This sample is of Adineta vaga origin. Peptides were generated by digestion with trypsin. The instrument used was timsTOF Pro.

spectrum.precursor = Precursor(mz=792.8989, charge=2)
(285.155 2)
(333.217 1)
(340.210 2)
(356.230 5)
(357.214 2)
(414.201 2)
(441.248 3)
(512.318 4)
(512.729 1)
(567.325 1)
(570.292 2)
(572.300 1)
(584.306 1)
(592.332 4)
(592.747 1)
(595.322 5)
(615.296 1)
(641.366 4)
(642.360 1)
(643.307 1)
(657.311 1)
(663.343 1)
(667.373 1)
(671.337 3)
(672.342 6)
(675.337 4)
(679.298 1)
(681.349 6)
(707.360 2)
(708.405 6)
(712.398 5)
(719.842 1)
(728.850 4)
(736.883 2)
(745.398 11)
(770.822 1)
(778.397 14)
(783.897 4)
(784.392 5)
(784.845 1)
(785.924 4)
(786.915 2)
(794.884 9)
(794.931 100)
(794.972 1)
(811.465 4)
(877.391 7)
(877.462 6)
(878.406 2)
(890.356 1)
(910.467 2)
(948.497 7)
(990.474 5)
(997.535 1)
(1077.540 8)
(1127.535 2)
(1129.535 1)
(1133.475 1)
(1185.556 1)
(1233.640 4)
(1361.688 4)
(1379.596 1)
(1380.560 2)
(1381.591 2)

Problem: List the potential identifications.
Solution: KDLTHLSDEEIER - 99%

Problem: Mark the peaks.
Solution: 877.391 y7; 708.405 b6; 990.474 y8; 595.322 b5; 784.392 prec-NH3++; 675.337 y5; 728.850 y12++; 783.897 prec-H2O++; 671.337 y11++; 357.214 b3; 910.467 b8; 1127.535 y9; 719.842 y12-H2O++; 567.325 a5

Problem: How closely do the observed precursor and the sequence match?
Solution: A theoretical m/z of 792.8968 puts the error at +2.6 ppm.